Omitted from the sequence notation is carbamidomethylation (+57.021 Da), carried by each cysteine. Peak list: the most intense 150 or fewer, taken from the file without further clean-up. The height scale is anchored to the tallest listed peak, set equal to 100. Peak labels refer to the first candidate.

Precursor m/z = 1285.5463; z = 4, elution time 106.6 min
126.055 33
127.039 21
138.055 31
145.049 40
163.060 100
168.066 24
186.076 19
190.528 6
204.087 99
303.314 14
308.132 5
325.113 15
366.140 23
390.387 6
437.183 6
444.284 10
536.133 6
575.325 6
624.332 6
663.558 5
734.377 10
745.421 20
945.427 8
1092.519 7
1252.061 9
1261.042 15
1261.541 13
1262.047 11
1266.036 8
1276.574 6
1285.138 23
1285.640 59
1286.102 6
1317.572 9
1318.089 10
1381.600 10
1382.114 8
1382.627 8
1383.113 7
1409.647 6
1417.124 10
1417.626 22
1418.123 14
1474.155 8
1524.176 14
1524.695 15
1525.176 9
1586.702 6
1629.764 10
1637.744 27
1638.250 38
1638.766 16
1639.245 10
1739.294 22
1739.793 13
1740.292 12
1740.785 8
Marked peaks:
m/z 444.284: y4
m/z 745.421: y7
m/z 1261.042: y21++
m/z 1317.572: y22++
m/z 1381.600: y23++
m/z 1417.124: y24++
m/z 1524.176: y26++
m/z 1252.061: y21-H2O++
m/z 624.332: b6-NH3
m/z 138.055: HexNAc fragment
m/z 168.066: HexNAc-2H2O
m/z 186.076: HexNAc-H2O
m/z 204.087: HexNAc
m/z 366.140: HexHexNAc
m/z 1637.744: Y0++
m/z 1739.294: Y1++
m/z 1261.541: y21++ M+1
m/z 1262.047: y21++ M+2
m/z 1417.626: y24++ M+1
m/z 1418.123: y24++ M+2
m/z 1638.250: Y0++ M+1
m/z 1739.793: Y1++ M+1
m/z 1740.292: Y1++ M+2
m/z 1740.785: Y1++ M+3
Candidates:
#1 N[+1864.6342]ITLAQIDCTENQDLCM[+15.9949]EHNIPGFPSLK [probable, 90%]
Formula: C208H336N40O103S3 | Intensity explained: 49% | Cleavages seen: 7 of 27 | Neutral mass: 5138.156 Da | Order not fixed by the main ion series: N1-I2, T3-L4, D8-I21, P22-F24, P25-K28

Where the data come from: Protein cleavage by trypsin. Fragmentation type: HCD.